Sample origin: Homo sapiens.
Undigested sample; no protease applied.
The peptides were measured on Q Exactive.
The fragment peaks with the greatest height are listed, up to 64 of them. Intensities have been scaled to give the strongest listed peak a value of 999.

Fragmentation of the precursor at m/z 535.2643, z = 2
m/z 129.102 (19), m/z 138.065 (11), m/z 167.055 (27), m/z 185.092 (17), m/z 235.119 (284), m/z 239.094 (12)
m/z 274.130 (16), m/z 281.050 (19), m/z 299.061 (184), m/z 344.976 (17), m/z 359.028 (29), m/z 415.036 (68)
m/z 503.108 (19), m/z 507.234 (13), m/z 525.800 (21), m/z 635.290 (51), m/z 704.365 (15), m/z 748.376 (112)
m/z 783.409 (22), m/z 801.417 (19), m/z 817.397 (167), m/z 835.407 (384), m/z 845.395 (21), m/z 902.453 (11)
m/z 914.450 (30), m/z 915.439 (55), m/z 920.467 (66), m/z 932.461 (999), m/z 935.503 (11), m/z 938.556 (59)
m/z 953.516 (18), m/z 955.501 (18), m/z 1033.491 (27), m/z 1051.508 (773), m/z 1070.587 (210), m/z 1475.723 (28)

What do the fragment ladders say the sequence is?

The precursor at m/z 535.2643, charge 2+, has a neutral mass of 1068.514 Da.

y ladder as read from the C-terminus, with water plus a proton (19.018) as the base:
y(n) 507.234: +488.216 = an unassigned stretch
y(n) 635.290: +128.056 = Q
y(n) 748.376: +113.086 = L/I
y(n) 835.407: +87.031 = S
y(n) 932.461: +97.054 = P
Remainder from the last y ion to MH+: 137.06 = H

b series, read from the N-terminus, starting from a proton (1.007):
b2 235.119: +234.112 = maybe A + Y, or F + S, or H + P; order not shown
b(n) 920.467: +685.348 = an unassigned stretch
Delta (MH+ - H2O - last b): 131.04 = M

b 920.467 plus y 507.234 differs from the neutral mass plus two protons by 357.17 = an unassigned stretch

Reading, N- to C-terminus: HPSLQ[gap 357.17]M (unresolved stretches are given as masses). L stands for leucine or isoleucine, which have the same mass.

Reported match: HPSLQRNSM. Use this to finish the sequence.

The gap of 357.17 is RNS, calculated 357.176.
The peptide's calculated mass is 1068.513 Da.

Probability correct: 0.99
Assignments:
PS internal	185.092
b2	235.119
y4	507.234
y5	635.290
y6	748.376
y7-18	817.397
y7	835.407
b8-18	902.453
y8-18	914.450
y8-17	915.439
b8	920.467
y8	932.461